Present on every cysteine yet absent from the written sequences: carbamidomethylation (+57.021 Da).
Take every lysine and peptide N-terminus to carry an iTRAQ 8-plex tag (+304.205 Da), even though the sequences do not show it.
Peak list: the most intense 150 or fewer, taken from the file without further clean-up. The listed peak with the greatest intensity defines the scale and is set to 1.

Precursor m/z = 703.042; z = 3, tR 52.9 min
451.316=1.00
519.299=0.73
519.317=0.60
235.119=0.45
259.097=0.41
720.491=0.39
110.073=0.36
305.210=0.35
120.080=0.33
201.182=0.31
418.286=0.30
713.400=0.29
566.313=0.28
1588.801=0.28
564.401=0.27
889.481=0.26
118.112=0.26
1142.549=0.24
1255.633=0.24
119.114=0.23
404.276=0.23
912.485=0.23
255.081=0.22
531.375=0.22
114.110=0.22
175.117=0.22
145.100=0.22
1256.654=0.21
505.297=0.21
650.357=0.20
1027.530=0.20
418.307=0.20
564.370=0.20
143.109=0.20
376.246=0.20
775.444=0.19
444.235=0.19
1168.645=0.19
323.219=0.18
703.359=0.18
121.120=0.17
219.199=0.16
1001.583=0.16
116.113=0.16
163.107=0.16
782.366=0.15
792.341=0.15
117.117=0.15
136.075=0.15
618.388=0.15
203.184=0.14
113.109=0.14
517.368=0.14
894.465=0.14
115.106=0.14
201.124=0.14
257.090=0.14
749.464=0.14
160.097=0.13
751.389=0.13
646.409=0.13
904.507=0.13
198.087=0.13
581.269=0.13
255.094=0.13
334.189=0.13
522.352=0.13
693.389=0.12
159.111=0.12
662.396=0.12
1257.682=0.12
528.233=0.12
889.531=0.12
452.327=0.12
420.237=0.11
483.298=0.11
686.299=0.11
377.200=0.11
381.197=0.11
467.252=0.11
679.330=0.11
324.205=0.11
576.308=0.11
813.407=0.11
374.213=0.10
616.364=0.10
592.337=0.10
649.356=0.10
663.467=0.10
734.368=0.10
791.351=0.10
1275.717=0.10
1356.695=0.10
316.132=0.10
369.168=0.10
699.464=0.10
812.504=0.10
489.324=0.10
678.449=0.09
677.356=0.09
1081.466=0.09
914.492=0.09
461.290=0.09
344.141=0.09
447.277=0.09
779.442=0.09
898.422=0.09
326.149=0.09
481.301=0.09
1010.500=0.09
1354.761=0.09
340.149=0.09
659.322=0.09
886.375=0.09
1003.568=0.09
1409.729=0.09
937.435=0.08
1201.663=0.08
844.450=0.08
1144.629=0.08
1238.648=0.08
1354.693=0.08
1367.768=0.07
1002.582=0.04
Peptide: VDPHVIDDVYQFVTR
P(correct): 99%
Chemical formula: C89[13C]7H147N24[15N]O28 | Calculated monoisotopic mass: 2106.1053 Da | Share of listed intensity explained: 26% | Bonds covered: 11 of 14 | Neutral mass: 2106.104 Da | Order not shown by the fragments: Q11-T14
Explained peaks:
y1 175.12
y5 650.36
y6 813.41
y7 912.49
y8 1027.53
y9 1142.55
y10 1255.63
y11 1354.69
y13 1588.80
b1 404.28
b2 519.30
b3 616.36
b6²⁺ 483.30
y7-H2O 894.47
y8-NH3 1010.50
Imm-H 110.07
Imm-Y 136.08
whole tag 305.21
reporter 113.11
reporter 114.11
reporter 115.11
reporter 116.11
reporter 117.12
reporter 118.11
reporter 119.11
reporter 121.12

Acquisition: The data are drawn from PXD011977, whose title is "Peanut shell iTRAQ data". Sample: Arachis hypogaea. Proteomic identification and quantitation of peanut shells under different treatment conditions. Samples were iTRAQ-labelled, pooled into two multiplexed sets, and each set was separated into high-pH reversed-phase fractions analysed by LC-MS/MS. Experimental condition: run type: fraction series; material: shell; extract: high-pH reversed-phase peptide fraction; itraq channels: mixed treatment conditions. enzyme=trypsin. Analysis was carried out on TripleTOF 5600.